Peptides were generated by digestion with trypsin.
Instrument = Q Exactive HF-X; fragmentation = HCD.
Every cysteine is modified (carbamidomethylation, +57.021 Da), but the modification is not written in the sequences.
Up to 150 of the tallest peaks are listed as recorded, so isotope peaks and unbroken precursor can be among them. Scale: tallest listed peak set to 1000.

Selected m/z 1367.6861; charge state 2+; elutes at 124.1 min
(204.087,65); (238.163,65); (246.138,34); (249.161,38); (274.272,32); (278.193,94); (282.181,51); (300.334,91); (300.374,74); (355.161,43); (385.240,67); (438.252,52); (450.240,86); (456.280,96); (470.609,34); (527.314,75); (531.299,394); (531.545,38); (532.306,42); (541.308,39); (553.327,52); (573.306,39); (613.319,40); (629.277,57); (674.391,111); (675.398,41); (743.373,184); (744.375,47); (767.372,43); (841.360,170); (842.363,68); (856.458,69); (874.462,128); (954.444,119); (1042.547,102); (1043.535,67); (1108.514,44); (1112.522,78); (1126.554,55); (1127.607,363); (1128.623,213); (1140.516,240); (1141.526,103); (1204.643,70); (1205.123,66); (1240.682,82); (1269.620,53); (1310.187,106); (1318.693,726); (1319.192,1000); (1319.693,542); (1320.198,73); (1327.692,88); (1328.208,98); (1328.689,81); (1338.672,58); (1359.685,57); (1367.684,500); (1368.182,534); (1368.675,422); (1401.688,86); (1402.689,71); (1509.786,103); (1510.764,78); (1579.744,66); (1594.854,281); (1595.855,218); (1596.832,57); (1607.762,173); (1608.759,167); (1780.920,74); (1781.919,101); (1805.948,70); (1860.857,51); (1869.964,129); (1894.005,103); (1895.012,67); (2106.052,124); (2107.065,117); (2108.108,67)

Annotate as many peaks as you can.
- y3, 385.240
- y4, 456.280
- y5, 527.314
- y6, 674.391
- y8, 874.462
- y11, 1127.607
- y12, 1240.682
- y15, 1594.854
- y16, 1780.920
- y17, 1894.005
- b5, 629.277
- b7, 841.360
- b8, 954.444
- b9, 1140.516
- b13, 1607.762
- y22-H3PO4++, 1204.643
- b5-H3PO4, 531.299
- b7-H3PO4, 743.373
- b8-H3PO4, 856.458
- b9-H3PO4, 1042.547
- b13-H3PO4, 1509.786
- a9, 1112.522
- precursor-H3PO4++, 1318.693
- precursor++, 1367.684
- PEQ internal, 355.161
- b5-H3PO4 iso1, 532.306
- y6 iso1, 675.398
- b7-H3PO4 iso1, 744.375
- b7 iso1, 842.363
- b9 iso1, 1141.526
- precursor-H3PO4++ iso1, 1319.192
- precursor-H3PO4++ iso2, 1319.693
- precursor-H3PO4++ iso3, 1320.198
- precursor++ iso1, 1368.182
- precursor++ iso2, 1368.675
- y15 iso1, 1595.855
- b13 iso1, 1608.759
- y16 iso1, 1781.919
- y17 iso1, 1895.012

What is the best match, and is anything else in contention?
LDR(+6)AS(ph)PDLWPEQLPGVAEFAASFK(+4)
Estimated confidence: 99%